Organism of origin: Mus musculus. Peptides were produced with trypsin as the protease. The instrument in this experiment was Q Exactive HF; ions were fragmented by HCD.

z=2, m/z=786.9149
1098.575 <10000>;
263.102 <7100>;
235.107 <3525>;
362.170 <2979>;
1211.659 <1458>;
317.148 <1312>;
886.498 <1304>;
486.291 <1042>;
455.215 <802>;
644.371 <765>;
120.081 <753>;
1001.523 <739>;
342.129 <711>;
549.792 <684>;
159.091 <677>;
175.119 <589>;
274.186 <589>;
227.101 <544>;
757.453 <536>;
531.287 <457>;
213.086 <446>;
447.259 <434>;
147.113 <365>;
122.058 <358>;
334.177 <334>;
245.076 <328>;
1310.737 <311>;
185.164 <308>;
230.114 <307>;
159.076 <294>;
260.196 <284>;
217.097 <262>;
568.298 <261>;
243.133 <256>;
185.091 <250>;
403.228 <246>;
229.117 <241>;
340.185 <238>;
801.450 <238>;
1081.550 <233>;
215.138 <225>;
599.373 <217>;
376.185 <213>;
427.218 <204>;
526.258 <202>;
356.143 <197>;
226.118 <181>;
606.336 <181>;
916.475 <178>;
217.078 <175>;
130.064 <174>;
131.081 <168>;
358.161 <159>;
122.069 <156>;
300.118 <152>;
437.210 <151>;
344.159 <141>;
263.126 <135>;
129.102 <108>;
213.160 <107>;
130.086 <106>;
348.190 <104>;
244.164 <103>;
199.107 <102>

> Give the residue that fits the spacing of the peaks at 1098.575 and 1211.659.
The gap is 113.084, which matches leucine or isoleucine (L/I), residue mass 113.084.

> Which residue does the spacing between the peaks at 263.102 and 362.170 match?
The gap is 99.068, which matches valine (V), residue mass 99.068.

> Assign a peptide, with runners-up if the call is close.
{"N[Deamidated]FVLPDEIIQEVR": "near certain"}

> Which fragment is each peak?
175.119 (y1), 274.186 (y2), 403.228 (y3), 531.287 (y4), 644.371 (y5), 757.453 (y6), 886.498 (y7), 1001.523 (y8), 1098.575 (y9), 549.792 (y9^2), 1211.659 (y10), 606.336 (y10^2), 1310.737 (y11), 263.102 (b2), 362.170 (b3), 1081.550 (y9-17), 344.159 (b3-18), 235.107 (a2), 334.177 (a3), 185.091 (internal PD-28), 185.164 (internal VL-28), 213.086 (internal PD), 213.160 (internal VL), 215.138 (internal EI-28), 229.117 (internal EV), 243.133 (internal EI), 245.076 (internal DE), 342.129 (internal PDE), 358.161 (internal DEI), 455.215 (internal LPDE), 568.298 (internal PDEII), 120.081 (Imm-F)

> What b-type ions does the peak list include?
b2 and b3.